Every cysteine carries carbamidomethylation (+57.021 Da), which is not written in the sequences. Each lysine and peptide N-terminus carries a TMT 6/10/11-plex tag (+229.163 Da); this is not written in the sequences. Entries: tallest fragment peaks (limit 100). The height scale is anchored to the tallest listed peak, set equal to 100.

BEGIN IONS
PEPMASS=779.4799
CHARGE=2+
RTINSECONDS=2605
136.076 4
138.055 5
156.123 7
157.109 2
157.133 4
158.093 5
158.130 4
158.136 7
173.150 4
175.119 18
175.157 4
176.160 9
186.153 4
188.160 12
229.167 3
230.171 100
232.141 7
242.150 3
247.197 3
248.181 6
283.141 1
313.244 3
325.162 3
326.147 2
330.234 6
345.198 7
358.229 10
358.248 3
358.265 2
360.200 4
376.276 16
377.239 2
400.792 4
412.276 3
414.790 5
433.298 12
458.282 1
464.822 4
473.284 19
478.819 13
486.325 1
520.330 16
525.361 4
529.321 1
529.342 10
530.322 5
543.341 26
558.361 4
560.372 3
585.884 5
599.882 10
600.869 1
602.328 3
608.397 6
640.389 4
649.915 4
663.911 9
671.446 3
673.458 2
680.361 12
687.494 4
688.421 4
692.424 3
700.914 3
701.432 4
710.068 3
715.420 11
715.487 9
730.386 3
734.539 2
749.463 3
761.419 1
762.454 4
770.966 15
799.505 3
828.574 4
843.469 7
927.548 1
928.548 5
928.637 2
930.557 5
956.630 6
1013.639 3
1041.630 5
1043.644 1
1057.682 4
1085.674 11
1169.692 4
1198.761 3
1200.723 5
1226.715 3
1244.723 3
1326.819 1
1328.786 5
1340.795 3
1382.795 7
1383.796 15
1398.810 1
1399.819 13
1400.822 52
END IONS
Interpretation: QKLQELQGR
P(correct): 99%
Theoretical neutral mass: 1556.9404 Da
Precursor error: +3.1 ppm
Cleavages seen: 8 of 8
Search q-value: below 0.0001
Species: Mus musculus
Fragment matches: 230.171 is tag ion, 543.341 is b5++, 473.284 is y4+, 175.119 is y1+, 770.966 is p-NH3++, 478.819 is b4++, 1085.674 is b5+, 358.229 is b1+, 599.882 is b6++, 663.911 is b7++, 715.487 is b2+, 843.469 is y7+, 232.141 is y2+, 956.630 is b4+, 330.234 is a1+, 158.093 is y1-NH3+, 1200.723 is y8+, 1057.682 is a5+, 360.200 is y3+, 828.574 is b3+, 687.494 is a2+, 692.424 is b8++, 730.386 is y6+, 1198.761 is b6+, 602.328 is y5+, 928.637 is a4+, 157.109 is y1-H2O+, 600.869 is y8++, 1326.819 is b7+

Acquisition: The sample originates from Mus musculus. Sample conditions: material: liver. The digestion used trypsin. Instrument used: Q Exactive HF.